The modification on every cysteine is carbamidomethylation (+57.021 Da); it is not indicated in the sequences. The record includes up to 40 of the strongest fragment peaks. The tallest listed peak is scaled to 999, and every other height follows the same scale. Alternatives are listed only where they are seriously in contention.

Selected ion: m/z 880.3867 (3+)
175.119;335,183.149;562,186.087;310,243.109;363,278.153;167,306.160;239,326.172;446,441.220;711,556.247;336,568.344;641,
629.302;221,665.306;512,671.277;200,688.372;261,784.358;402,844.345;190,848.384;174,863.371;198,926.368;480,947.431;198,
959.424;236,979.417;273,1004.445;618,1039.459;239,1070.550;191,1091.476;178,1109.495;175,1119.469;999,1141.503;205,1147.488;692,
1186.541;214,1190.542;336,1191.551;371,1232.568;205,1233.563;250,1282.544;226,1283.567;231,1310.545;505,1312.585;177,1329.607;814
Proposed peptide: SGISHFQSDMGYPIDGYLDDHER
Posterior probability: 99%
Mods: none; Formula: C114H163N31O40S; Calculated monoisotopic mass: 2638.1394 Da; Intensity explained: 57%; Cleavages seen: 13 of 22; Protein's organism: Ruegeria pomeroyi; Precursor neutral mass: 2638.138 Da; Order not shown by the fragments: S1-F6, Q7-D9, M10-G11, H21-E22
Matched peaks:
mz,ion
175.119,y1
326.172,int. PID
441.220,y3
556.247,y4
629.302,b6
665.306,y11^2
671.277,y5
784.358,y6
947.431,y7
959.424,b9
1004.445,y8
1119.469,y9
1147.488,b11
1232.568,y10
1233.563,y10 13C
1282.544,a12
1310.545,b12
1312.585,y11-17
1329.607,y11

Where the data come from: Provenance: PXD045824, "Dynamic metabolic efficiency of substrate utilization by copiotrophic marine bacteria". Species listed for the study: Alteromonas macleodii and Ruegeria pomeroyi DSS-3. The sample: strain: DSS-3; material: cells; medium: acetate. The protease here was trypsin. Run on Orbitrap Fusion.